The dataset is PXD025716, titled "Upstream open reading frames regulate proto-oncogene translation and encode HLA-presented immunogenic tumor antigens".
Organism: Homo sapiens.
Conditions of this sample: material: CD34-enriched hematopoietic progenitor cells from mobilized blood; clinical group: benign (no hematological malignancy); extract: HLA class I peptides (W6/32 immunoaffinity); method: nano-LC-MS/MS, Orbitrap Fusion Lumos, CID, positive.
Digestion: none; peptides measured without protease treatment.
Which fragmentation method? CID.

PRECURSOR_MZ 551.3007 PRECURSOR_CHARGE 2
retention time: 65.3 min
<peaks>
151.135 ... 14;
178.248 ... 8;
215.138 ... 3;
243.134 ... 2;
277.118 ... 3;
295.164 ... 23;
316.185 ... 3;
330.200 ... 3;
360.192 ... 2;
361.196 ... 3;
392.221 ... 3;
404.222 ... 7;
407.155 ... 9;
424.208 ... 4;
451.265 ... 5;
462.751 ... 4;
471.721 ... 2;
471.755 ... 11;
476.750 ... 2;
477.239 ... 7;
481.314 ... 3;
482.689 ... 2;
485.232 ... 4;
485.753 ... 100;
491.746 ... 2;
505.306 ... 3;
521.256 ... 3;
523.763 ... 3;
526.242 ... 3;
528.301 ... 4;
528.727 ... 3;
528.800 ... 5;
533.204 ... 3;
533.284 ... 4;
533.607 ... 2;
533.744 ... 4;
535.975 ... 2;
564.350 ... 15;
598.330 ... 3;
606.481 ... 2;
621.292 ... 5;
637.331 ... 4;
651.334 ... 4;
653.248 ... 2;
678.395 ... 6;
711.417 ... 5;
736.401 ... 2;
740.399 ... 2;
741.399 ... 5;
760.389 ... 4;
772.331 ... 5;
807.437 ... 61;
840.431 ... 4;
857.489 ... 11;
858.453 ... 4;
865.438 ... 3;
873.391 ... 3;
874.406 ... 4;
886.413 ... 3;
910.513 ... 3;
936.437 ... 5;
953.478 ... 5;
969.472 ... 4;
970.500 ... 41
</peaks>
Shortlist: {"HLSIINEYL": "fairly confident"}
Calculated mass: 1100.5866 Da
Error: +0.2 ppm
Explained intensity: 60%
Precursor neutral mass: 1100.587 Da
Order not fixed by the main ion series: H1-I4
Peak labels: y2 = 295.164 | b7^2 = 404.222 | int NEY = 407.155 | y3 = 424.208 | b4 = 451.265 | b8-H2O^2 = 476.750 | b8-NH3^2 = 477.239 | b8^2 = 485.753 | b5 = 564.350 | y5 = 651.334 | b6 = 678.395 | b7 = 807.437 | b8-NH3 = 953.478 | b8 = 970.500
Another precursor seems to contribute: QRDVVIM(+15.99)LL (2+), giving y3 = 392.221 | y4 = 505.306 | b5 = 598.330 | b6 = 711.417 | b7 = 858.453